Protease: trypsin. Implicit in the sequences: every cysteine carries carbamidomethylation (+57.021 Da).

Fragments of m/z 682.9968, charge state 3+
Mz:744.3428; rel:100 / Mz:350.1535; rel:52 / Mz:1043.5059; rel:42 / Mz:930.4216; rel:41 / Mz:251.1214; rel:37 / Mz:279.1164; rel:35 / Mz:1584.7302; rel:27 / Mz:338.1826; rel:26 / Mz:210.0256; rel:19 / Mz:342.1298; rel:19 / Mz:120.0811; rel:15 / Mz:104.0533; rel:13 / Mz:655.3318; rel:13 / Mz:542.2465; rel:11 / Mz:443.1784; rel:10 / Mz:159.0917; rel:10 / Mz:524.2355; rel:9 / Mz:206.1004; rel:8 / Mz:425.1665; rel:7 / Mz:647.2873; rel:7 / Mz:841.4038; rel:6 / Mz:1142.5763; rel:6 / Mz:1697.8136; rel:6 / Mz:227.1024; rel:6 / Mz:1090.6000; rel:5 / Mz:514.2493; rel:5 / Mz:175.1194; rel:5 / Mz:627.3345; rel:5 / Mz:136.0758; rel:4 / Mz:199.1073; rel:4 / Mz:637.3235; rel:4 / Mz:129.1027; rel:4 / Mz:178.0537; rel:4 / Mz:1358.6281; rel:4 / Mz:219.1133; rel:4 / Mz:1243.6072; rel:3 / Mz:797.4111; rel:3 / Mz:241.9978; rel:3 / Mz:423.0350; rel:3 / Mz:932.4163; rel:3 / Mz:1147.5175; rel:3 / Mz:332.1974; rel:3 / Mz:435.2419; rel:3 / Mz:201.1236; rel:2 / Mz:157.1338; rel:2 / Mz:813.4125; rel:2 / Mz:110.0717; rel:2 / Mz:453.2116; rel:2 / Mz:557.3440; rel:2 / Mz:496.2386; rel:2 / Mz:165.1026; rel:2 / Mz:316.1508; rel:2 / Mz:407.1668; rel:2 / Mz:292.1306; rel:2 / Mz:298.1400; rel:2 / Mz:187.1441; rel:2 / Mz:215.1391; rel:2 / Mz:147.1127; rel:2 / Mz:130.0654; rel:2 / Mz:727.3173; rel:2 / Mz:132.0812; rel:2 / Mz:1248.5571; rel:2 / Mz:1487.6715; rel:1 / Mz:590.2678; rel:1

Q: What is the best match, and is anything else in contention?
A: MFALPEDTVLWPGHDYR
Estimated probability: 99%

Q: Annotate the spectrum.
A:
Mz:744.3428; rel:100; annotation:y6 / Mz:350.1535; rel:52; annotation:b3 / Mz:1043.5059; rel:42; annotation:y8 / Mz:930.4216; rel:41; annotation:y7 / Mz:251.1214; rel:37; annotation:a2 / Mz:279.1164; rel:35; annotation:b2 / Mz:1584.7302; rel:27; annotation:y13 / Mz:338.1826; rel:26; annotation:y2 / Mz:210.0256; rel:19; annotation:n/a / Mz:342.1298; rel:19; annotation:internal PED / Mz:120.0811; rel:15; annotation:imm(F) / Mz:104.0533; rel:13; annotation:imm(M) / Mz:655.3318; rel:13; annotation:internal PEDTVL / Mz:542.2465; rel:11; annotation:internal PEDTV / Mz:443.1784; rel:10; annotation:internal PEDT / Mz:159.0917; rel:10; annotation:imm(W) / Mz:524.2355; rel:9; annotation:n/a / Mz:206.1004; rel:8; annotation:n/a / Mz:425.1665; rel:7; annotation:n/a / Mz:647.2873; rel:7; annotation:y5 / Mz:841.4038; rel:6; annotation:n/a / Mz:1142.5763; rel:6; annotation:y9 / Mz:1697.8136; rel:6; annotation:y14 / Mz:227.1024; rel:6; annotation:internal PE / Mz:1090.6000; rel:5; annotation:n/a / Mz:514.2493; rel:5; annotation:n/a / Mz:175.1194; rel:5; annotation:y1 / Mz:627.3345; rel:5; annotation:n/a / Mz:136.0758; rel:4; annotation:imm(Y) / Mz:199.1073; rel:4; annotation:internal PE-CO / Mz:637.3235; rel:4; annotation:n/a / Mz:129.1027; rel:4; annotation:n/a / Mz:178.0537; rel:4; annotation:n/a / Mz:1358.6281; rel:4; annotation:n/a / Mz:219.1133; rel:4; annotation:internal FA / Mz:1243.6072; rel:3; annotation:y10 / Mz:797.4111; rel:3; annotation:n/a / Mz:241.9978; rel:3; annotation:n/a / Mz:423.0350; rel:3; annotation:n/a / Mz:932.4163; rel:3; annotation:n/a / Mz:1147.5175; rel:3; annotation:n/a / Mz:332.1974; rel:3; annotation:internal FAL / Mz:435.2419; rel:3; annotation:n/a / Mz:201.1236; rel:2; annotation:internal TV / Mz:157.1338; rel:2; annotation:n/a / Mz:813.4125; rel:2; annotation:n/a / Mz:110.0717; rel:2; annotation:imm(H) / Mz:453.2116; rel:2; annotation:y3 / Mz:557.3440; rel:2; annotation:n/a / Mz:496.2386; rel:2; annotation:n/a / Mz:165.1026; rel:2; annotation:n/a / Mz:316.1508; rel:2; annotation:internal DTV / Mz:407.1668; rel:2; annotation:internal PGHD / Mz:292.1306; rel:2; annotation:n/a / Mz:298.1400; rel:2; annotation:internal DTV-H2O / Mz:187.1441; rel:2; annotation:n/a / Mz:215.1391; rel:2; annotation:n/a / Mz:147.1127; rel:2; annotation:n/a / Mz:130.0654; rel:2; annotation:n/a / Mz:727.3173; rel:2; annotation:y6-NH3 / Mz:132.0812; rel:2; annotation:n/a / Mz:1248.5571; rel:2; annotation:n/a / Mz:1487.6715; rel:1; annotation:y12 / Mz:590.2678; rel:1; annotation:y4

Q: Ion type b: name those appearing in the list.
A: b2 and b3.

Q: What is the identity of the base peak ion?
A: m/z 744.3428 is due to y6, that is, the last 6 residues (PGHDYR), charge 1+.